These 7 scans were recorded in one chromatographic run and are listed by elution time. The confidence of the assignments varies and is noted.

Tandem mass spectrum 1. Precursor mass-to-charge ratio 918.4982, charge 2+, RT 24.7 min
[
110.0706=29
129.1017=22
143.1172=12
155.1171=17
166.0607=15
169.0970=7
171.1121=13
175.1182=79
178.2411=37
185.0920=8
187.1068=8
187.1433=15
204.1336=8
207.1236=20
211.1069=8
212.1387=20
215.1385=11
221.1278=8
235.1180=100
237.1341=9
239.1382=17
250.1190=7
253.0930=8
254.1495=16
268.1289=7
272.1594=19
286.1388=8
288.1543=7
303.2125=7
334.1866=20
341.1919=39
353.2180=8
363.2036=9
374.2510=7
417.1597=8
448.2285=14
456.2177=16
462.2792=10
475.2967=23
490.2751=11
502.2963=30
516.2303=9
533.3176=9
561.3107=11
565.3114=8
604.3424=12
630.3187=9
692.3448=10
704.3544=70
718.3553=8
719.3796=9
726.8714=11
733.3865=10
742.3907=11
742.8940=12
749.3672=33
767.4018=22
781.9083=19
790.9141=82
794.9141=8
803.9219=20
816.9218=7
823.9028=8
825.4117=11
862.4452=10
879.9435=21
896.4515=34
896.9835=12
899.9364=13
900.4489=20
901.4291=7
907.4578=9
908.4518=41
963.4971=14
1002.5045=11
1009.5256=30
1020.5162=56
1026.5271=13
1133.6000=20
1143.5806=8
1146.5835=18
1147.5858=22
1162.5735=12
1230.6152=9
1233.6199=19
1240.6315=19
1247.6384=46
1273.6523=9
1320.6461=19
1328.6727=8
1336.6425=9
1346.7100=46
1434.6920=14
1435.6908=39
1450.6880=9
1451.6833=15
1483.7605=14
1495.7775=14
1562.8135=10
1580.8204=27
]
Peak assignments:
204.1336	y2
341.1919	y3
456.2177	y4
692.3448	y6
749.3672	y7
862.4452	y8
963.4971	y9
1020.5162	y10
1133.6000	y11
1247.6384	y12
1346.7100	y13
1483.7605	y14
742.3907	y14++
1580.8204	y15
790.9141	y15++
353.2180	b3
490.2751	b4
816.9218	b15++
129.1017	y1-H2O
187.1068	y2-NH3
1002.5045	y10-H2O
1230.6152	y12-NH3
733.3865	y14-H2O++
1562.8135	y15-H2O
781.9083	y15-H2O++
239.1382	b2-NH3
462.2792	a4
254.1495	int IGT-H2O
272.1594	int IGT
334.1866	int PHV
448.2285	int PHVN
561.3107	int PHVNI
110.0706	imm. H
742.8940	y14++ isotope
Candidate peptides:
#1 (+26.02)-TKPHVNIGTIGHVDHGK	0.85
Mods: an acetaldehyde adduct on the N-terminus
Mass error: +0.9 ppm
Bonds covered: 13 of 16
Source protein: Elongation factor Tu (tuf, A0A2G9IHV0)

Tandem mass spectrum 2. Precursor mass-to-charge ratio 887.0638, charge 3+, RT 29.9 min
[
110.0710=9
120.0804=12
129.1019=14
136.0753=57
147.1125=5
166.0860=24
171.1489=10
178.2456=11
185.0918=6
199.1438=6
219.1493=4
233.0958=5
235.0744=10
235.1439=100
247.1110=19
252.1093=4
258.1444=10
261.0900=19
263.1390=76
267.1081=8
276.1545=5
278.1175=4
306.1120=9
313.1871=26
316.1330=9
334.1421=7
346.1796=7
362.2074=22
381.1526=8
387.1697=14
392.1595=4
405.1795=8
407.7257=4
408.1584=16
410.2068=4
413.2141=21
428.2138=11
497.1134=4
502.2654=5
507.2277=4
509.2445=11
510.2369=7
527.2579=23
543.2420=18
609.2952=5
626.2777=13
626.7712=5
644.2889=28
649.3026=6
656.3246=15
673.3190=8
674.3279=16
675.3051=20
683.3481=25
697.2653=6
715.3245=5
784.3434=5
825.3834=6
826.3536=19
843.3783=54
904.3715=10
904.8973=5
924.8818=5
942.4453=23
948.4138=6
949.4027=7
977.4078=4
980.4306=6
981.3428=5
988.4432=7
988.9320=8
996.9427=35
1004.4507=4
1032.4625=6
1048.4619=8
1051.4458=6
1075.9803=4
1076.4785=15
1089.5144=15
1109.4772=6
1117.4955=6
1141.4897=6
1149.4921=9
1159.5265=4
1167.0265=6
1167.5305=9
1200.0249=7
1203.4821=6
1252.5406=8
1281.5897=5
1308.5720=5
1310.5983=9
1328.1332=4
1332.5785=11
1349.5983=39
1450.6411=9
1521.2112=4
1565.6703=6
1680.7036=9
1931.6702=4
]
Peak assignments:
147.1125	y1
276.1545	y2
413.2141	y3
527.2579	y4
683.3481	y6
843.3783	y7
942.4453	y8
1089.5144	y9
1252.5406	y10
626.7712	y10++
1349.5983	y11
675.3051	y11++
1450.6411	y12
1565.6703	y13
1680.7036	y14
904.8973	y15++
948.4138	y16++
996.9427	y17++
1032.4625	y18++
1075.9803	y19++
1149.4921	y20++
263.1390	b2
362.2074	b3
509.2445	b4
1310.5983	b12
988.9320	b17++
129.1019	y1-H2O
258.1444	y2-H2O
510.2369	y4-NH3
609.2952	y5-NH3
826.3536	y7-NH3
1332.5785	y11-NH3
988.4432	y17-NH3++
1117.4955	y20-CH4SO++
649.3026	b6-H2O
235.1439	a2
171.1489	int VV-CO
185.0918	int PS
199.1438	int VV
233.0958	int PM(+31.99)-CO
235.0744	int M(+15.99)S
247.1110	int VM(+15.99)
252.1093	int NH
261.0900	int PM(+31.99)
267.1081	int HE
306.1120	int M(+15.99)SA
313.1871	int PSK
316.1330	int VM(+15.99)S-H2O
334.1421	int VM(+15.99)S
346.1796	int VVM(+15.99)
381.1526	int NHE
405.1795	int VM(+15.99)SA
408.1584	int PM(+31.99)F
428.2138	int PSKD
507.2277	int PM(+31.99)FV
543.2420	int PSKDD
644.2889	int PSKDDT
110.0710	imm. H
120.0804	imm. F
136.0753	imm. Y
Candidate peptides:
#1 YVVM(+15.99)SAPSKDDTPM(+31.99)FVC(+57.02)GVNHEK	0.90
Mods: oxidation on M4, dioxidation on M14 and carbamidomethylation on C17
Mass error: -2.6 ppm
Bonds covered: 20 of 22

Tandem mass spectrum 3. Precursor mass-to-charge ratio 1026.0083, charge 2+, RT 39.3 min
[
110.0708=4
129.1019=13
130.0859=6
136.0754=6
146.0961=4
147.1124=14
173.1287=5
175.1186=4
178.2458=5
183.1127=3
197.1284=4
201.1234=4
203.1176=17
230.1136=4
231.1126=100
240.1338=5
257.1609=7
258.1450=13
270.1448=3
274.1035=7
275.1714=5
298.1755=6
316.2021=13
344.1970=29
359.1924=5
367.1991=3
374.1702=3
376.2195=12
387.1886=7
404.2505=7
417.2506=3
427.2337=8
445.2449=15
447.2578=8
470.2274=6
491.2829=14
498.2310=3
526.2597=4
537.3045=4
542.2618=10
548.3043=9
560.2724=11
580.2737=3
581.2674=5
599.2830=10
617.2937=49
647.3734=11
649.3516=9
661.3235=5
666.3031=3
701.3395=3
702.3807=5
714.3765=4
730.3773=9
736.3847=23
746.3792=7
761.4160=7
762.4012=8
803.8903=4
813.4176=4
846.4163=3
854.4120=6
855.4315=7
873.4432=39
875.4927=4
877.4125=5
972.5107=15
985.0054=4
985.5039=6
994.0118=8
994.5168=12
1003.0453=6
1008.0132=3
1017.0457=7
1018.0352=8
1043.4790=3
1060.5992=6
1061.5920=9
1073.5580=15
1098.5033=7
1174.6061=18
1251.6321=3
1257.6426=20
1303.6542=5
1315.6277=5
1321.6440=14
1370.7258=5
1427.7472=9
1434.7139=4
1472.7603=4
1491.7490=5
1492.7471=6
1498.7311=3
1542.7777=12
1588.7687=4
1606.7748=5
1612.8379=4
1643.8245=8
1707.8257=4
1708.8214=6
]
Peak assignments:
147.1124	y1
275.1714	y2
376.2195	y3
447.2578	y4
548.3043	y5
649.3516	y6
736.3847	y7
873.4432	y8
972.5107	y9
1073.5580	y10
1174.6061	y11
1321.6440	y12
661.3235	y12++
1434.7139	y13
1491.7490	y14
746.3792	y14++
1606.7748	y15
803.8903	y15++
1707.8257	y16
854.4120	y16++
231.1126	b2
344.1970	b3
445.2449	b4
560.2724	b5
617.2937	b6
730.3773	b7
877.4125	b8
1315.6277	b12
129.1019	y1-H2O
130.0859	y1-NH3
257.1609	y2-H2O
258.1450	y2-NH3
359.1924	y3-NH3
855.4315	y8-H2O
1257.6426	y12-CH4SO
1370.7258	y13-CH4SO
1427.7472	y14-CH4SO
714.3765	y14-CH4SO++
1542.7777	y15-CH4SO
1588.7687	y15-H2O
1643.8245	y16-CH4SO
427.2337	b4-H2O
542.2618	b5-H2O
599.2830	b6-H2O
813.4176	b8-CH4SO
1251.6321	b12-CH4SO
146.0961	a1
203.1176	a2
316.2021	a3
417.2506	a4
702.3807	a7
994.0118	p-CH4SO++
173.1287	int TV-CO
183.1127	int TV-H2O
201.1234	int TV
230.1136	int TQ
274.1035	int TDG
387.1886	int GITD
110.0708	imm. H
994.5168	p-CH4SO++ isotope
1492.7471	y14 isotope
1708.8214	y16 isotope
Candidate peptides:
#1 (+26.02)-FGITDGLM(+15.99)TTVHSTTATQK	0.90
Mods: an acetaldehyde adduct on the N-terminus and oxidation on M8
Mass error: -1.0 ppm
Bonds covered: 17 of 18

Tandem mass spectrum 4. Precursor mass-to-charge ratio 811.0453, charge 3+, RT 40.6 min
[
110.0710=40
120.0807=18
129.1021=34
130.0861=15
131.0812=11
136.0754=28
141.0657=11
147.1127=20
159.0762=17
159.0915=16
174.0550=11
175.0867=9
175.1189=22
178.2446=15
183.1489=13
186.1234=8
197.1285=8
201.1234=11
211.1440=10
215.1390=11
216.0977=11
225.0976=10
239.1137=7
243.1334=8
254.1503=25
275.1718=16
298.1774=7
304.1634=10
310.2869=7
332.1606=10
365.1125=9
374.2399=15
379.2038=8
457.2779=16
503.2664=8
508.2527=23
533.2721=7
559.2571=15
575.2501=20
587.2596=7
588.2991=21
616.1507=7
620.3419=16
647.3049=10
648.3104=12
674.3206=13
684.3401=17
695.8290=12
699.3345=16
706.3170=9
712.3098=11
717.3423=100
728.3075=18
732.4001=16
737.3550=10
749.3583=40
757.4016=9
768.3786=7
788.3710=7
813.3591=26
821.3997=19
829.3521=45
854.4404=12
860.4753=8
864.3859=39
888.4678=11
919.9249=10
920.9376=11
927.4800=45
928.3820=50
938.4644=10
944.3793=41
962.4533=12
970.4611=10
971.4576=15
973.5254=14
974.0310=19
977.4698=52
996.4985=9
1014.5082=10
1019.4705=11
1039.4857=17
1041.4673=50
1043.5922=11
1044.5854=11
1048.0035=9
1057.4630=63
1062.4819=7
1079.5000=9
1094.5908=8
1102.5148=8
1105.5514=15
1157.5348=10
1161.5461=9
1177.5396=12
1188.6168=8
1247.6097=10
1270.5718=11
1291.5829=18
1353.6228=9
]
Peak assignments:
175.1189	y1
304.1634	y2
508.2527	y4
712.3098	y6
813.3591	y7
928.3820	y8
1041.4673	y9
588.2991	b6
717.3423	b7
927.4800	b9
1014.5082	b10
1177.5396	b11
1291.5829	b12
695.8290	b13++
648.3104	y6-CH4SO
749.3583	y7-CH4SO
864.3859	y8-CH4SO
977.4698	y9-CH4SO
699.3345	b7-H2O
996.4985	b10-H2O
298.1774	int PLS
365.1125	int SM(+31.99)N
575.2501	int PLSM(+31.99)N
674.3206	int PLSM(+31.99)NV
120.0807	imm. F
Candidate peptides:
#1 KSDGSLEPLSM(+31.99)NVIDTGM(+15.99)GFER	0.90
Mods: dioxidation on M11 and oxidation on M18
Mass error: +4.0 ppm
Bonds covered: 13 of 21
Source protein: Alanine--tRNA ligase (alaS, A0AAD1BIR5)

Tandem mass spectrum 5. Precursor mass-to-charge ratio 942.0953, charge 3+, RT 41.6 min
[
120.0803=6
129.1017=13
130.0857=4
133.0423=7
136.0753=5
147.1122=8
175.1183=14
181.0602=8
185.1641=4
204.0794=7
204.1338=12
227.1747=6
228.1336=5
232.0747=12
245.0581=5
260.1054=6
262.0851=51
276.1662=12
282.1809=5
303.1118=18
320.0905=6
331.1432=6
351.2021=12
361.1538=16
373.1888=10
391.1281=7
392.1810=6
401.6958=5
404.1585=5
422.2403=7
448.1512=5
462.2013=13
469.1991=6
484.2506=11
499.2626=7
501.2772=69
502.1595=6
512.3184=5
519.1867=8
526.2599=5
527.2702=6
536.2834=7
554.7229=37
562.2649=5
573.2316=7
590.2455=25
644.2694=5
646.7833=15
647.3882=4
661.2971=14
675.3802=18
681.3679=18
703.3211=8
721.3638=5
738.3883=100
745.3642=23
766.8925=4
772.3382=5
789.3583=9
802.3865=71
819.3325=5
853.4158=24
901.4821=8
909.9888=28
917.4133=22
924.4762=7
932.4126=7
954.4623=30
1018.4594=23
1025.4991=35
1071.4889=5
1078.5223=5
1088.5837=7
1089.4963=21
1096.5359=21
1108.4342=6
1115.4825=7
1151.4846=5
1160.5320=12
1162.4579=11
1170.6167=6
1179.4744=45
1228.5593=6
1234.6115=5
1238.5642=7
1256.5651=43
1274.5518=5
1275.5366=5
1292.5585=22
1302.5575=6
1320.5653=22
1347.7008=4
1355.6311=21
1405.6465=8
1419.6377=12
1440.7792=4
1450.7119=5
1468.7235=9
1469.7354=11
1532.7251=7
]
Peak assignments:
175.1183	y1
276.1662	y2
501.2772	y4
745.3642	y6
373.1888	y6++
802.3865	y7
401.6958	y7++
917.4133	y8
1018.4594	y9
1089.4963	y10
1160.5320	y11
1320.5653	y12
1419.6377	y13
1532.7251	y14
1108.4342	b11
1179.4744	b12
1292.5585	b13
1405.6465	b14
484.2506	y4-NH3
681.3679	y6-CH4SO
738.3883	y7-CH4SO
853.4158	y8-CH4SO
954.4623	y9-CH4SO
1025.4991	y10-CH4SO
1071.4889	y10-H2O
1096.5359	y11-CH4SO
1256.5651	y12-CH4SO
1302.5575	y12-H2O
1355.6311	y13-CH4SO
1468.7235	y14-CH4SO
1162.4579	b12-NH3
1274.5518	b13-H2O
1275.5366	b13-NH3
1151.4846	a12
303.1118	int C(+57.02)AA
331.1432	int VC(+57.02)A
404.1585	int C(+57.02)AAT
133.0423	imm. C(cam)
1469.7354	y14-CH4SO isotope
Candidate peptides:
#1 NMVTGAAQM(+31.99)DGAILVC(+57.02)AATDGPM(+15.99)PQTR	0.50
#2 NM(+31.99)VTGAAQMDGAILVC(+57.02)AATDGPM(+15.99)PQTR	0.30
Localization is not certain.

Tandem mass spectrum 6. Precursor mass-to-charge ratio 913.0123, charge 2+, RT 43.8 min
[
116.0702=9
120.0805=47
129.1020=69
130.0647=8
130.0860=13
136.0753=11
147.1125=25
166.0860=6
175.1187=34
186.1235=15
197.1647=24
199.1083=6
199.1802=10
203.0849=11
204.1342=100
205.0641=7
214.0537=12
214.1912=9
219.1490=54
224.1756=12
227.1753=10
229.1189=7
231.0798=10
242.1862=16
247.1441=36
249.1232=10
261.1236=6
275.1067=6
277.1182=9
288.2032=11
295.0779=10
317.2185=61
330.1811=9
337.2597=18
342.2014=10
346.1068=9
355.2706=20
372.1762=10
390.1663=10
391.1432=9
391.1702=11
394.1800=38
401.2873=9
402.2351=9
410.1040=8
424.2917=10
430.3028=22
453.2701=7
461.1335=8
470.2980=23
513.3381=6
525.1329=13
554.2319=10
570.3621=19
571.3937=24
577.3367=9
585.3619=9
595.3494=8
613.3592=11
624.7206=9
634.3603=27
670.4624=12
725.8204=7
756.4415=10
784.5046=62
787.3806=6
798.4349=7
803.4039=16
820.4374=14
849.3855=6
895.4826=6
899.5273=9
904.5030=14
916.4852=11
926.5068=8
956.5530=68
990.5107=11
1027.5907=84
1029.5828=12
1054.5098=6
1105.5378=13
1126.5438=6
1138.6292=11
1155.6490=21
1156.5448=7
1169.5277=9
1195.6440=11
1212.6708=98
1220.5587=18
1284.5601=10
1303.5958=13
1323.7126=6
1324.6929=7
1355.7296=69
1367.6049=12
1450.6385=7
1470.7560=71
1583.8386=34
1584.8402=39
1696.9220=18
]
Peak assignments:
175.1187	y1
288.2032	y2
401.2873	y3
571.3937	y5
670.4624	y6
784.5046	y7
899.5273	y8
956.5530	y9
1027.5907	y10
1155.6490	y11
1212.6708	y12
1355.7296	y13
1470.7560	y14
1583.8386	y15
1696.9220	y16
242.1862	b2
355.2706	b3
470.2980	b4
613.3592	b5
798.4349	b7
1138.6292	y11-NH3
1195.6440	y12-NH3
224.1756	b2-H2O
337.2597	b3-H2O
453.2701	b4-NH3
595.3494	b5-H2O
214.1912	a2
585.3619	a5
904.5030	p-NH3++
199.1802	int LL-CO
227.1753	int LL
229.1189	int LD
342.2014	int LLD
372.1762	int LDE(+14.02)
1584.8402	y15 isotope
Candidate peptides:
#1 KLLDE(+14.02)GQAGDNVGLLLR	0.90
Mods: methylation on E5
Mass error: -0.3 ppm
Bonds covered: 15 of 16
Source protein: Elongation factor Tu (tuf, A0A2G9IHV0)

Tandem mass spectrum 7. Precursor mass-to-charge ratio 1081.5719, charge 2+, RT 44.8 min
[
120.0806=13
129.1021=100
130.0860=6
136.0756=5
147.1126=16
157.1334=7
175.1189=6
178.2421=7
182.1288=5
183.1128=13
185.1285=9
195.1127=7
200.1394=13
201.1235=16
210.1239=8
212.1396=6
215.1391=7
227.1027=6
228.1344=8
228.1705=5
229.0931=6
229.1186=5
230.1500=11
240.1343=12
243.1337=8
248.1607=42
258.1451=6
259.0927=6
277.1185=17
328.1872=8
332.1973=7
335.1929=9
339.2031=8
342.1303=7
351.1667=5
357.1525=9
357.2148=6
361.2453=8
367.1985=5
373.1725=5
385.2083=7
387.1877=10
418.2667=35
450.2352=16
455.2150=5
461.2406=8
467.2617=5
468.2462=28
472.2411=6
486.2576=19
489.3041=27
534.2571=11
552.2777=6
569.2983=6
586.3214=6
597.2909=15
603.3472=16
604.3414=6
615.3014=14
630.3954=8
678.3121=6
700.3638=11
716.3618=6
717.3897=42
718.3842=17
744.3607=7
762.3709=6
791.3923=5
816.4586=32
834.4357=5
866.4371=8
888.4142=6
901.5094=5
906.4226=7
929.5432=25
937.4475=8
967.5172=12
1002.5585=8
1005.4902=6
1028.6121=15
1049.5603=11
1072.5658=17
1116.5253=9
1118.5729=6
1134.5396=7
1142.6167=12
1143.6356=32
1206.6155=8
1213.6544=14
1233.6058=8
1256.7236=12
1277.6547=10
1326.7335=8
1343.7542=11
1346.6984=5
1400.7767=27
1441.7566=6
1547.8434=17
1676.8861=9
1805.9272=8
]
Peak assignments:
147.1126	y1
248.1607	y2
361.2453	y3
418.2667	y4
489.3041	y5
603.3472	y6
717.3897	y7
816.4586	y8
929.5432	y9
1028.6121	y10
1143.6356	y11
1256.7236	y12
1343.7542	y13
1400.7767	y14
1547.8434	y15
1676.8861	y16
1805.9272	y17
967.5172	y18++
229.1186	b2
357.2148	b3
486.2576	b4
615.3014	b5
762.3709	b6
906.4226	b8
1134.5396	b10
1233.6058	b11
1346.6984	b12
129.1021	y1-H2O
130.0860	y1-NH3
230.1500	y2-H2O
586.3214	y6-NH3
700.3638	y7-NH3
1326.7335	y13-NH3
339.2031	b3-H2O
468.2462	b4-H2O
597.2909	b5-H2O
744.3607	b6-H2O
888.4142	b8-H2O
1116.5253	b10-H2O
201.1235	a2
1072.5658	p-H2O++
215.1391	int IT
228.1705	int VK
229.0931	int NN
240.1343	int KE-H2O
258.1451	int KE
259.0927	int EE
277.1185	int EF
328.1872	int IDV
357.1525	int NNAG
373.1725	int GSID
387.1877	int KEE
534.2571	int KEEF
120.0806	imm. F
Candidate peptides:
#1 Q(+0.98)VKEEFGSIDVLVNNAGITK	0.99
Mods: deamidation on Q1
Mass error: +1.2 ppm
Bonds covered: 18 of 19
Source protein: 3-oxoacyl-[acyl-carrier-protein] reductase (fabG, A0A2M8M3H7)

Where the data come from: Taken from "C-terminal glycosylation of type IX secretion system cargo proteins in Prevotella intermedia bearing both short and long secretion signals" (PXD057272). Sample from Prevotella intermedia ATCC 25611 = DSM 20706. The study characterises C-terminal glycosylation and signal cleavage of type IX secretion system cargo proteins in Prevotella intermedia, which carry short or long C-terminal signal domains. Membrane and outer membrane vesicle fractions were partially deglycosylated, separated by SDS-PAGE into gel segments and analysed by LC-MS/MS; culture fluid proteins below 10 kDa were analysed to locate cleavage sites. Experimental condition: strain: ATCC 25611; medium: brain-heart infusion and tryptic soy broth with hemin, vitamin K and cysteine; time: 24 h growth. Proteolysis: trypsin. These spectra were measured on Orbitrap Fusion Lumos.